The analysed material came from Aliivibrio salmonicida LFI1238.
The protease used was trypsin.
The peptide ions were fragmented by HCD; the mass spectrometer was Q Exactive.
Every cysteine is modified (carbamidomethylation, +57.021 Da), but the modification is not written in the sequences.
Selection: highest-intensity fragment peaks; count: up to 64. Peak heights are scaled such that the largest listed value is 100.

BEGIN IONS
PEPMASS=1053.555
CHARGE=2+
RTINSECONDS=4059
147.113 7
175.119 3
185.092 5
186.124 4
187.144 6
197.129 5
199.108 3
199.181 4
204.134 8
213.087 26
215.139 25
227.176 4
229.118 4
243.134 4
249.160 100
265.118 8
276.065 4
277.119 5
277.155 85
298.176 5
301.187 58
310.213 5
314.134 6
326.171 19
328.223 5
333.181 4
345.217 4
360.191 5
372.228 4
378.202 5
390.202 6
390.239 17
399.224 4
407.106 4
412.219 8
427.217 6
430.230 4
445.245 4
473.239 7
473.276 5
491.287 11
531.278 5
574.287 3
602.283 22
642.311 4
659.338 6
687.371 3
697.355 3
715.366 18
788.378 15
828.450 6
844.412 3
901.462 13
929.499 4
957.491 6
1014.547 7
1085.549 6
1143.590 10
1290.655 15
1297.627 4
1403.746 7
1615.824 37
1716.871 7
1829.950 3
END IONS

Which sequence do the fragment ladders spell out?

Neutral mass 2105.095 Da (precursor m/z 1053.555, 2+).

y ladder (C-terminus first), start = water + proton (19.018):
y1 147.113: +128.095 = K
y2 204.134: +57.021 = G
y3 301.187: +97.053 = P
y4 430.230: +129.043 = E
y5 531.278: +101.048 = T
y6 659.338: +128.060 = Q
y7 788.378: +129.040 = E
y8 901.462: +113.084 = L/I
y9 1014.547: +113.085 = L/I
y10 1143.590: +129.043 = E
y11 1290.655: +147.065 = F
y12 1403.746: +113.091 = L/I
y14 1615.824: +212.078 = a gap consistent with D + P
y15 1716.871: +101.047 = T
y16 1829.950: +113.079 = L/I
End of the y ladder to MH+: 276.15 = a gap consistent with L/I + Y

We read the b series from the N-terminus, starting from a proton (1.007):
b2 277.155: +276.148 = a gap consistent with L/I + Y
b3 390.239: +113.084 = L/I
b4 491.287: +101.048 = T

Combined: <276.148>LT<212.078>LFELLEQTEPGK. These steps give only the mass of each gap. Each L may be isoleucine.

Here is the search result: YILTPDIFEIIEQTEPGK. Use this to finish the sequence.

The gap of 276.148 is YI, calculated 276.147.
The gap of 212.078 is PD, calculated 212.080.
Total: 2105.093 Da calculated, 2105.095 Da from the precursor.

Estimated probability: 99%
Matched peaks: [(249.160, "a2"), (277.155, "b2"), (301.187, "y3"), (1615.824, "y14"), (213.087, "internal-PD"), (215.139, "internal-LT"), (602.283, "internal-PDIFE"), (326.171, "internal-PDI"), (715.366, "internal-PDIFEI"), (390.239, "b3"), (1290.655, "y11"), (788.378, "y7"), (901.462, "y8"), (491.287, "b4"), (1143.590, "y10"), (412.219, "y4-H2O"), (204.134, "y2"), (1014.547, "y9"), (1403.746, "y12"), (147.113, "y1"), (473.239, "internal-PDIF"), (1716.871, "y15"), (187.144, "internal-LT-CO"), (659.338, "y6"), (390.202, "internal-IFE"), (314.134, "internal-TPD"), (427.217, "internal-LTPD"), (185.092, "internal-PD-CO"), (531.278, "y5"), (473.276, "b4-H2O"), (197.129, "internal-LT-H2O"), (310.213, "internal-ILT-H2O"), (277.119, "internal-FE"), (328.223, "internal-ILT"), (243.134, "internal-EI"), (186.124, "y2-H2O"), (430.230, "y4"), (227.176, "internal-IL"), (642.311, "y6-NH3"), (199.181, "internal-IL-CO"), (229.118, "internal-DI"), (372.228, "b3-H2O"), (1829.950, "y16"), (199.108, "internal-TP")]